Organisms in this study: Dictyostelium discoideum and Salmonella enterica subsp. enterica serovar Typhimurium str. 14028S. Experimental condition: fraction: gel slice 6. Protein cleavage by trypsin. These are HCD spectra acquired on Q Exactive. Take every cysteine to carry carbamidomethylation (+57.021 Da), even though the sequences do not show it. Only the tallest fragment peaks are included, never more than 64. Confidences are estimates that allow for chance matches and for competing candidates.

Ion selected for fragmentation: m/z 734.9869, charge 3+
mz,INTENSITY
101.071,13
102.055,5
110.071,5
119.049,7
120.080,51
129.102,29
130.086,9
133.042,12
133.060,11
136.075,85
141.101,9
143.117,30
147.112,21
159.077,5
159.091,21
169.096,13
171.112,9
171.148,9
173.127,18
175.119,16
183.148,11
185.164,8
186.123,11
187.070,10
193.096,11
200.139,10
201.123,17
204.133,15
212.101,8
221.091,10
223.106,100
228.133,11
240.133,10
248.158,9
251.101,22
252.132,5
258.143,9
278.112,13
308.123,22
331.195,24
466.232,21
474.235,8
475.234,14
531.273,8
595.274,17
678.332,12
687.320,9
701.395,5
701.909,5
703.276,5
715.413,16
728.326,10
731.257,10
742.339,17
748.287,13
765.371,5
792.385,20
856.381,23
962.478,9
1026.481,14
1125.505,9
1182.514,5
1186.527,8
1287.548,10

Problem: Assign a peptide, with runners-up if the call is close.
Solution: SYGYYNPATCGLNFEAM(+15.99)TK, 0.99

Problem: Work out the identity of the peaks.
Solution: 102.055 = imm(E) | 120.080 = imm(F) | 129.102 = y1-H2O+ | 130.086 = y1-NH3+ | 133.042 = imm(C(cam)) | 136.075 = imm(Y) | 141.101 = int. PA-CO | 143.117 = int. GL-CO | 147.112 = y1+ | 169.096 = int. PA | 171.112 = int. GL | 193.096 = int. YG-CO | 200.139 = int. LN-CO | 212.101 = int. NP | 221.091 = int. YG | 223.106 = a2+ | 228.133 = int. LN | 248.158 = y2+ | 251.101 = b2+ | 278.112 = int. YN | 308.123 = b3+ | 331.195 = y3-CH4SO+ | 466.232 = y4+ | 531.273 = y5-CH4SO+ | 595.274 = y5+ | 728.326 = y13++ | 731.257 = b6-NH3+ | 742.339 = y6+ | 748.287 = b6+ | 792.385 = y7-CH4SO+ | 856.381 = y7+ | 1026.481 = y9+ | 1186.527 = y10+ | 1287.548 = y11+

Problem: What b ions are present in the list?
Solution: b2, b3 and b6.

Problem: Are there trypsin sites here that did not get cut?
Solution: Count: 0.